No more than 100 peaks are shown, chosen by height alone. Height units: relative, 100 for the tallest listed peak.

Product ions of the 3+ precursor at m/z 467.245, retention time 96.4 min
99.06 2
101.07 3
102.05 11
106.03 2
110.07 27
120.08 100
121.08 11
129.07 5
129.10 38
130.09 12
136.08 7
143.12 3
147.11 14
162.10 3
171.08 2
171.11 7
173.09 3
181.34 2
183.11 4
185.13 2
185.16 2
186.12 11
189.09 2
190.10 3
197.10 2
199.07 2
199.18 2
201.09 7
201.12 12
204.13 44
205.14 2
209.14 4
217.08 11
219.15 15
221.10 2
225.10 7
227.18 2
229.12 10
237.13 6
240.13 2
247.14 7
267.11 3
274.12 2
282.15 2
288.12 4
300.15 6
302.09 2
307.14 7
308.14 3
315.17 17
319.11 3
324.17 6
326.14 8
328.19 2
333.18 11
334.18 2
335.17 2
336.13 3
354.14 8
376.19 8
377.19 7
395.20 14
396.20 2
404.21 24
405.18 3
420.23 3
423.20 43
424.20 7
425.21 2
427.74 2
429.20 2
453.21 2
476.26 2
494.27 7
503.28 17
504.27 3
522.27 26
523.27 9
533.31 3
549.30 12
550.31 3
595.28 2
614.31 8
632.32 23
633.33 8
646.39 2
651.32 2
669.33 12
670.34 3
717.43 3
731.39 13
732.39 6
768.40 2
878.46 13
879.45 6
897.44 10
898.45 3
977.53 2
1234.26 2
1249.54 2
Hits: {"PTSHVFVEVAEGK": "99%"}
PTMs: none
Formula: C63H98N16O20
Explained intensity: 83%
Cleavages seen: 9 of 12
From protein: Large ribosomal subunit protein uL22 (rplV, P56047)
Location: 94-106
Taxon: Helicobacter pylori
Fragment annotation:
  102.05 imm(E)
  110.07 imm(H)
  120.08 imm(F)
  121.08 imm(F) 13C
  129.10 y(1)-H2O
  130.09 y(1)-NH3
  147.11 y(1)
  171.08 internal TS-H2O
  171.11 a(2)
  173.09 internal AE-CO
  186.12 y(2)-H2O
  189.09 internal TS
  197.10 internal SH-CO
  201.09 internal AE
  201.12 internal VE-CO
  204.13 y(2)
  205.14 y(2) 13C
  209.14 internal HV-CO
  219.15 internal VF-CO
  225.10 internal SH
  229.12 internal VE
  237.13 internal HV
  247.14 internal VF
  282.15 internal EVA-H2O
  300.15 internal EVA
  308.14 internal TSH-H2O
  315.17 y(3)-H2O
  324.17 internal SHV
  326.14 internal TSH
  328.19 internal VEV
  333.18 y(3)
  334.18 y(3) 13C
  335.17 b(6) 2+
  376.19 internal FVE
  395.20 a(4)
  404.21 y(4)
  405.18 b(4)-H2O
  423.20 b(4)
  424.20 b(4) 13C
  425.21 internal TSHV
  429.20 internal EVAE
  494.27 a(5)
  503.28 y(5)
  522.27 b(5)
  523.27 b(5) 13C
  614.31 y(6)-H2O
  632.32 y(6)
  633.33 y(6) 13C
  651.32 b(6)-H2O
  669.33 b(6)
  670.34 b(6) 13C
  731.39 y(7)
  732.39 y(7) 13C
  768.40 b(7)
  878.46 y(8)
  879.45 y(8) 13C
  897.44 b(8)
  898.45 b(8) 13C
  977.53 y(9)

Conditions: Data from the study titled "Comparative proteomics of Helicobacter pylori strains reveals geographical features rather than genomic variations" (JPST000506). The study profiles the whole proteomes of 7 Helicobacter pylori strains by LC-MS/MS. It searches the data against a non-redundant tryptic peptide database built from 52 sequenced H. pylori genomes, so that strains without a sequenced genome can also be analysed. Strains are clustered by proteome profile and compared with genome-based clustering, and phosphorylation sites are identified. The sample: organism: Helicobacter pylori. Enzymatic digestion was performed using trypsin.